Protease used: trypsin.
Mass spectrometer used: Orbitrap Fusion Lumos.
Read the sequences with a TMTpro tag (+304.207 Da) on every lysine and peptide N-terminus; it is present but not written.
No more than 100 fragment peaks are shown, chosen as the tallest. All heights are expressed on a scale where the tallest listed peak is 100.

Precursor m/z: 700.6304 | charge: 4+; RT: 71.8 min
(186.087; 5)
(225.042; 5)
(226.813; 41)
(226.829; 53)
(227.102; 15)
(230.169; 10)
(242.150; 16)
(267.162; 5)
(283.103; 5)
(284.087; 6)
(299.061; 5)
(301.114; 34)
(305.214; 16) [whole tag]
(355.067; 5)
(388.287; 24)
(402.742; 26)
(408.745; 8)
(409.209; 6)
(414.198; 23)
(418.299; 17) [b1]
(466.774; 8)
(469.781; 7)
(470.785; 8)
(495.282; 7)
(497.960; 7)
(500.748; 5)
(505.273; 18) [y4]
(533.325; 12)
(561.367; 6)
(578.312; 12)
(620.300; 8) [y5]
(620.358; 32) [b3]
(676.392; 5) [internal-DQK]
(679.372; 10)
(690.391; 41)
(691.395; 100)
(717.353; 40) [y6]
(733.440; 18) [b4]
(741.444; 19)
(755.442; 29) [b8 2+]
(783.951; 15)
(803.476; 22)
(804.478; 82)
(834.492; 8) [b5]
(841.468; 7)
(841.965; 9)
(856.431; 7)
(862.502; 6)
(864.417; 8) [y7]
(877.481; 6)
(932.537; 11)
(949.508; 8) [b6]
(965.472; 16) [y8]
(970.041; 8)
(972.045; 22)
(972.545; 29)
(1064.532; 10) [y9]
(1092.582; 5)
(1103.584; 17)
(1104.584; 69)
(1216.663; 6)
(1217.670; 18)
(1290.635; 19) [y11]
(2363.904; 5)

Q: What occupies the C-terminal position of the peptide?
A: Arginine, written R.

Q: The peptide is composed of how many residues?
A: Residues: 19.

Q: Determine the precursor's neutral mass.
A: The neutral mass is 2798.492 Da, from (m/z − 1.00728) × 4.

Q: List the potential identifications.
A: ISDLTDQKPEVTFPDTQTR (98%)

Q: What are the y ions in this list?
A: y4, y5, y6, y7, y8, y9 and y11.

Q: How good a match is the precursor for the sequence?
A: Using the theoretical m/z of 700.6310, one obtains an error of -0.8 ppm.

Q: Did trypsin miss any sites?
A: No missed sites.